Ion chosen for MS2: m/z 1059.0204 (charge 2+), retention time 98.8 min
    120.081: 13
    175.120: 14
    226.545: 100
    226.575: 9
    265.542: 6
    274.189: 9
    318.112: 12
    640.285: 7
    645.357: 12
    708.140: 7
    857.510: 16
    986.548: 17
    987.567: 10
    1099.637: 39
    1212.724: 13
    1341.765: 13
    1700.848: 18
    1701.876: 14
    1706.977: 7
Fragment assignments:
y1: 175.12
y2: 274.19
b3: 318.11
y5: 645.36
y7: 857.51
y8: 986.55
y9: 1099.64
y10: 1212.72
y11: 1341.77
y14: 1700.85
Ranking:
#1 ADMVDDEEILELVELEVR | 99%
Precursor mass error: +0.8 ppm; Bonds covered: 10 of 17

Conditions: Conditions of this sample: material: tomb wall material. Enzyme: trypsin. The fragmentation method was HCD, and the measurements were made on Orbitrap Exploris 480.